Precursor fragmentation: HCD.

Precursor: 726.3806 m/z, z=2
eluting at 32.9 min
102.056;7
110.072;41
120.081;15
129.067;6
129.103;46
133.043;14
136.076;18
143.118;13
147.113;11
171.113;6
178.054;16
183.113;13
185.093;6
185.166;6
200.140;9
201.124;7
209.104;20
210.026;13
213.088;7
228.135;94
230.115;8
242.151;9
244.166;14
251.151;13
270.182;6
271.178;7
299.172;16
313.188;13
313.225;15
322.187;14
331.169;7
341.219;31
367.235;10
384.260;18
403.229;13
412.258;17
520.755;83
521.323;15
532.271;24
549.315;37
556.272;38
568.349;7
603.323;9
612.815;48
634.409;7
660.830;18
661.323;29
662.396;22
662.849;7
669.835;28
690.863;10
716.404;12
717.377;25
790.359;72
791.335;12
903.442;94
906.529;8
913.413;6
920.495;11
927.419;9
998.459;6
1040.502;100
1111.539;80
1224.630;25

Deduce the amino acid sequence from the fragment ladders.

The neutral mass calculated from the precursor m/z 726.3806 and charge 2+ is 1450.747 Da.

Reading from the C-terminal end, the y series starts at water plus a proton (19.018):
y ion 403.229: +384.211 = a gap, not read here
y ion 532.271: +129.042 = E
y ion 661.323: +129.052 = E
y ion 790.359: +129.036 = E
y ion 903.442: +113.083 = L/I
y ion 1040.502: +137.060 = H
y ion 1111.539: +71.037 = A
y ion 1224.630: +113.091 = L/I
Subtracting the last y ion from MH+: 227.12 = a gap that fits A + R, or L/I + N, or Q + V (order open)

b ladder (N-terminus first), start = proton (1.007):
b ion 129.067: +128.060 = a gap that fits Q, or A + G (order open)
b ion 228.135: +99.068 = V
b ion 341.219: +113.084 = L/I
b ion 412.258: +71.039 = A
b ion 549.315: +137.057 = H
b ion 662.396: +113.081 = L/I
b ion 920.495: +258.099 = maybe E + E

Sequence with mass gaps: [128.060]VLAHLEEE[384.211]. Mass does not tell L from I, so L stands for either.

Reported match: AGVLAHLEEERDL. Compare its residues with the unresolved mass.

128.060 Da is AG, whose residues add up to 128.059.
384.211 Da is RDL, whose residues add up to 384.212.
Peptide mass: 1450.742 Da (calculated).

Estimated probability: 99%
Marked peaks: y8 at 1040.502 | b3 at 228.135 | y7 at 903.442 | y8(2+) at 520.755 | y9 at 1111.539 | y6 at 790.359 | y10(2+) at 612.815 | imm H at 110.072 | y9(2+) at 556.272 | b6 at 549.315 | b4 at 341.219 | y5 at 661.323 | precursor-18(2+) at 717.377 | y10 at 1224.630 | y4 at 532.271 | b7 at 662.396 | int(AH) at 209.104 | b12(2+) at 660.830 | a5 at 384.260 | b5 at 412.258 | a6 at 521.323 | a4 at 313.225 | int(LAH) at 322.187 | int(HL) at 251.151 | y3 at 403.229 | b9 at 920.495 | y12(2+) at 690.863 | b11(2+) at 603.323 | a3 at 200.140 | imm E at 102.056 | a7 at 634.409 | int(GVL) at 270.182 | b2 at 129.067